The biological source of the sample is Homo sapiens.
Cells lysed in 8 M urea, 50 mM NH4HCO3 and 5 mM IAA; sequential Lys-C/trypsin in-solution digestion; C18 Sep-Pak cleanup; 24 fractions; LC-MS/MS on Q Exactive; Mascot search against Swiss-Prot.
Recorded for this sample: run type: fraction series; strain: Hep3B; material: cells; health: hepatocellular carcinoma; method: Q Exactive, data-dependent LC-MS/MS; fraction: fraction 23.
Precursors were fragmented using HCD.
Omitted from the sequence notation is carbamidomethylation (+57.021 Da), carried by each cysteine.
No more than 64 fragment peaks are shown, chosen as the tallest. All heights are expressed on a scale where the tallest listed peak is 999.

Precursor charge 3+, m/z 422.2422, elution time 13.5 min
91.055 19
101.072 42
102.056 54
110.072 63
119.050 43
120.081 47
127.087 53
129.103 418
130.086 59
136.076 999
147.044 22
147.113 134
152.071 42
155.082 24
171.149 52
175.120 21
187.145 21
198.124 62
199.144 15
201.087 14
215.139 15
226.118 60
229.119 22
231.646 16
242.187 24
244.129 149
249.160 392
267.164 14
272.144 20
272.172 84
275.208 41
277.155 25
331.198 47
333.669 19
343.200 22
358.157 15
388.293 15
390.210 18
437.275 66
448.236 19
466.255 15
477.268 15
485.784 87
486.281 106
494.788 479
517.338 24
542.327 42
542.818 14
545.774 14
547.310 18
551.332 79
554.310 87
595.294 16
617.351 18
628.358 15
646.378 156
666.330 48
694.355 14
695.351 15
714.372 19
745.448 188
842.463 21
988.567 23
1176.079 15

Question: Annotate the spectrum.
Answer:
mz,ion
147.11,y(1) +K
275.21,y(2) +K
388.29,y(3) +L
517.34,y(4) +E
646.38,y(5) +E
745.45,y(6) +V
437.28,y(7)(2+) +K
988.57,y(8) +N(+0.98)
494.79,y(8)(2+)
551.33,y(9)(2+) +I
277.16,b(2) +YI
129.10,y(1)-H2O
130.09,y(1)-NH3
485.78,y(8)-H2O(2+)
542.33,y(9)-H2O(2+)
542.82,y(9)-NH3(2+)
249.16,a(2)
229.12,internal IN(+0.98)
242.19,internal LK
244.13,internal N(+0.98)K
343.20,internal N(+0.98)KV
102.06,Imm-E
136.08,Imm-Y

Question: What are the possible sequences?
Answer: YIN(+0.98)KVEELKK, probability 99%

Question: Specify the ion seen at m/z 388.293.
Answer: The ion y(3) accounts for m/z 388.293: the last 3 residues (LKK), charge 1+.

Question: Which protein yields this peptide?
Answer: Acyl-CoA-binding protein (DBI, P07108), residues 74 to 83.